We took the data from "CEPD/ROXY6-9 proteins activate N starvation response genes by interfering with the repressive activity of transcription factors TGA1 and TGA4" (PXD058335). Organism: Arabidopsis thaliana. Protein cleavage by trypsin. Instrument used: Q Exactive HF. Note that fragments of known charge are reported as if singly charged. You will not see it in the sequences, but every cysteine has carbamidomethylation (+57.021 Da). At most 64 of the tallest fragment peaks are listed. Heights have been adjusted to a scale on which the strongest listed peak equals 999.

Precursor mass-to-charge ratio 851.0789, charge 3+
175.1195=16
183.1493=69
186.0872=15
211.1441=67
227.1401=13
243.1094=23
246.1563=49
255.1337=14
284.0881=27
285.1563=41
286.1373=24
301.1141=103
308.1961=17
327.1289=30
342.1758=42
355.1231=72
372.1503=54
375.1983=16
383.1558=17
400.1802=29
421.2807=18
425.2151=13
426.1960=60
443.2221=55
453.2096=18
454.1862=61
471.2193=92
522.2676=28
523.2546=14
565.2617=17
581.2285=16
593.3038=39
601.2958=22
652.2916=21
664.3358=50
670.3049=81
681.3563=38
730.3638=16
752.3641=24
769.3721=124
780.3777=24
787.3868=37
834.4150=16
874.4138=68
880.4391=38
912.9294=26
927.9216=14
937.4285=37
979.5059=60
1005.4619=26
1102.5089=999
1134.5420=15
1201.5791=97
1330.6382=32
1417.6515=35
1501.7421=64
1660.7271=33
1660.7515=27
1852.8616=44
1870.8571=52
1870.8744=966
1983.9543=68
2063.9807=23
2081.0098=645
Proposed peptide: VANGEPLPLS[+27.9949]QSEVPMSGHAFEAR - moderate / VANGEPLPLSQS[+27.9949]EVPMSGHAFEAR - very weak
The doubt is over which residue is modified.
Observed mass: 2550.215 Da
Explained peaks under the best match: y1 175.1195 | PL-28 internal 183.1493 | AN internal 186.0872 | PL internal 211.1441 | ANG internal 243.1094 | y2 246.1563 | b3 285.1563 | NGE internal 301.1141 | PLP internal 308.1961 | b4 342.1758 | ANGE internal 372.1503 | y3 375.1983 | PLPL internal 421.2807 | a5 443.2221 | b5-18 453.2096 | b5 471.2193 | y4 522.2676 | y5 593.3038 | y11^2 601.2958 | b7-17 664.3358 | PLS[+27.9949]QSE internal 670.3049 | b7 681.3563 | y6 730.3638 | y7-18 769.3721 | y7 787.3868 | y8 874.4138 | y9 1005.4619 | y10 1102.5089 | y11 1201.5791 | y13 1417.6515 | y15 1660.7271 | y17-18 1852.8616 | y17 1870.8744 | y18 1983.9543 | y19-17 2063.9807 | y19 2081.0098